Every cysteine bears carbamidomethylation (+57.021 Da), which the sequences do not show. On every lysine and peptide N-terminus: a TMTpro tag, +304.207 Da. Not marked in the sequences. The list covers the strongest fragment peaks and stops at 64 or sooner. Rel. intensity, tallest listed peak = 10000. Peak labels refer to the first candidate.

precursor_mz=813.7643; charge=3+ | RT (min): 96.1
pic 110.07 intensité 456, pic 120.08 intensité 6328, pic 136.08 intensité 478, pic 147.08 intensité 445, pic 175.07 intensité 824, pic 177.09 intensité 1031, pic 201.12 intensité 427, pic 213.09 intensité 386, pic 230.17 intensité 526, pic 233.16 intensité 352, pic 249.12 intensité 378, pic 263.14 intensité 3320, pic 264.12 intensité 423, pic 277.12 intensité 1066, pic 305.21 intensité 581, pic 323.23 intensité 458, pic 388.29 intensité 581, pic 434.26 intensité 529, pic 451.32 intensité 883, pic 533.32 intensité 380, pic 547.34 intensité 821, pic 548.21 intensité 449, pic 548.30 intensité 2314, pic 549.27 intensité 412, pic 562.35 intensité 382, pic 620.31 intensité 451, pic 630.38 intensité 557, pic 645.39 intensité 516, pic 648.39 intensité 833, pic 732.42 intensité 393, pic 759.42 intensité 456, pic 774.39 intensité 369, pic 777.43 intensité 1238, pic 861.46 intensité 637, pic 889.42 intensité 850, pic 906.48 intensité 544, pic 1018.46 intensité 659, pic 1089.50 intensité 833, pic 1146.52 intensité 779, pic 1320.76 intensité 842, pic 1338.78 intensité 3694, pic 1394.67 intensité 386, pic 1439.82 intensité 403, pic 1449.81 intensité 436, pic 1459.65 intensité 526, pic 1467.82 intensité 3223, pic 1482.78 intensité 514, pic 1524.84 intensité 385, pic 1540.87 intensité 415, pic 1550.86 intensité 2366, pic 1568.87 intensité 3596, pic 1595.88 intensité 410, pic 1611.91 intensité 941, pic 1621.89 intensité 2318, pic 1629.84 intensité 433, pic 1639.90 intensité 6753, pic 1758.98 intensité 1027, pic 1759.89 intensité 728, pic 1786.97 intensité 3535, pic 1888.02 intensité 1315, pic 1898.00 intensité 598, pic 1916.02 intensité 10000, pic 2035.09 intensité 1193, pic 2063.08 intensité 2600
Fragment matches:
- 177.09: y2+ +SA
- 264.12: y3+ +S
- 434.26: b1+ +E
- 547.34: b2+ +L
- 648.39: b3+ +T
- 777.43: b4+ +E
- 906.48: b5+ +E
- 1338.78: b6+ +K
- 1467.82: b7+ +E
- 1568.87: b8+ +T
- 1639.90: b9+ +A
- 1786.97: b10+ +F
- 1916.02: b11+ +E
- 2063.08: b12+ +F
- 630.38: b3-H2O+
- 759.42: b4-H2O+
- 1320.76: b6-H2O+
- 1449.81: b7-H2O+
- 1550.86: b8-H2O+
- 1621.89: b9-H2O+
- 1898.00: b11-H2O+
- 1439.82: a7+
- 1540.87: a8+
- 1611.91: a9+
- 1758.98: a10+
- 1888.02: a11+
- 2035.09: a12+
- 147.08: internal SS-CO
- 175.07: internal SS
- 201.12: internal LS
- 249.12: internal FE-CO
- 277.12: internal FE
- 562.35: internal EK
- 120.08: F immonium
- 305.21: tag ion
First choice: ELTEEKETAFEFLSSA
Confidence: near certain, 99%
Molecular formula: C97[13C]14H173N19[15N]4O37 | Calculated mass: 2438.2714 Da | Precursor error: -0.1 ppm | Precursor neutral mass: 2438.271 Da

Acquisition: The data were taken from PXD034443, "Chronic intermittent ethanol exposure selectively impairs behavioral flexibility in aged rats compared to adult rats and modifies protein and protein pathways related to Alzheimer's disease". The biological source of the sample is Rattus norvegicus. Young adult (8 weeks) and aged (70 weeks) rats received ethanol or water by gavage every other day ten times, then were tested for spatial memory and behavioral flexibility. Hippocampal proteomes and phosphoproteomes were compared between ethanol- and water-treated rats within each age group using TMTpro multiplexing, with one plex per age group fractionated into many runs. Sample conditions: material: hippocampus; time: young adult (8 weeks old at start); tmt mix: ethanol gavage and water gavage rats; fraction: 20. Enzyme used for proteolysis: trypsin. Recorded on Q Exactive HF.